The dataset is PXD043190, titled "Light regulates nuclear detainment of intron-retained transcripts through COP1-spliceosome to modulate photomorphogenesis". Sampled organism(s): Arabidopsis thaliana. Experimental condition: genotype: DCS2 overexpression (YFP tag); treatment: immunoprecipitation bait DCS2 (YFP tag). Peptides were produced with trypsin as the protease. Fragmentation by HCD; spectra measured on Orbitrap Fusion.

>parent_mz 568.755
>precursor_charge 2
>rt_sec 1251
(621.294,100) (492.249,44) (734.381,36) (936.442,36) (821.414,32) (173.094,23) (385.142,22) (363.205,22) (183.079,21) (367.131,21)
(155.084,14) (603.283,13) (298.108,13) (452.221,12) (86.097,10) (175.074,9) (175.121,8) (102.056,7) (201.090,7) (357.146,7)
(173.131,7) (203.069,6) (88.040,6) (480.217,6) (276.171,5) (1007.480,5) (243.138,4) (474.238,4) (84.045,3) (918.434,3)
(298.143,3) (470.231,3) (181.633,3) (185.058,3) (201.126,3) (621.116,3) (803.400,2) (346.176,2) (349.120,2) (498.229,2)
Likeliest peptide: EADSLEESTR
Assignment confidence: 0.99
PTMs: none | Elemental formula: C44H73N13O22 | Explained intensity: 86% | Bonds covered: 9 of 9 | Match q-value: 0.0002 | Observed mass: 1135.495 Da
Peak annotations:
621.294 y5
492.249 y4
734.381 y6
936.442 y8
821.414 y7
173.094 a2
385.142 b4-H2O
363.205 y3
183.079 b2-H2O
603.283 y5-H2O
298.108 b3-H2O
86.097 imm L/I
175.074 internal DS-CO
175.121 y1
102.056 a1
201.090 b2
173.131 internal SL-CO
203.069 internal DS
88.040 imm D
276.171 y2
1007.480 y9
243.138 internal LE
474.238 y4-H2O
84.045 imm E-H2O
918.434 y8-H2O
185.058 internal DS-H2O
201.126 internal SL
803.400 y7-H2O
346.176 y3-NH3
498.229 b5-H2O